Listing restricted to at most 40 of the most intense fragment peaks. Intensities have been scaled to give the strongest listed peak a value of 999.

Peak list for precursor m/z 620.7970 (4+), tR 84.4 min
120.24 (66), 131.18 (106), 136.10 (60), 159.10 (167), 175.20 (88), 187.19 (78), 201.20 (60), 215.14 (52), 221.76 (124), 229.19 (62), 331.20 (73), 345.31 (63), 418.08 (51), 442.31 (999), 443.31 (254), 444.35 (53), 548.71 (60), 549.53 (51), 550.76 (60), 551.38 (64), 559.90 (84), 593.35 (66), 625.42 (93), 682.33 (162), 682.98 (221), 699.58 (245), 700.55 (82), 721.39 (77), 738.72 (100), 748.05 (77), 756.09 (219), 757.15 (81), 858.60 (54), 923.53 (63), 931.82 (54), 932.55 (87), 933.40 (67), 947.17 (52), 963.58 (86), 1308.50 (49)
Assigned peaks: 175.20 = y1 | 345.31 = y3 | 442.31 = y4 | 221.76 = y4++ | 858.60 = y14++ | 931.82 = y15++ | 418.08 = b5 | 963.58 = b17++ | 131.18 = a2 | 120.24 = imm. F | 443.31 = y4 13C
Candidate peptides:
1. SASGDTVFWGEHFEFNNLPAVR [good, 90%]
Calculated monoisotopic mass: 2479.1557 Da | Intensity explained: 42% | Bonds covered: 7 of 21 | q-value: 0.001 | Protein match: Ras/Rap GTPase-activating protein SynGAP (Syngap1, F6SEU4) | Location: 300-321 | Protein's organism: Mus musculus | Measured neutral mass: 2479.159 Da | Stretches of unproven order: S1-D5, T6-V7, W9-N17, A20-V21

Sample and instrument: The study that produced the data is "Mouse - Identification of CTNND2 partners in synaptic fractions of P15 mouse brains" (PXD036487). This one is from Mus musculus. Recorded for this sample: strain: Swiss; material: brain synaptic membrane fraction; time: postnatal day 15. Proteins were digested with trypsin. Acquired on Orbitrap Fusion with HCD. The fragment scans are low resolution (about ±0.5 m/z).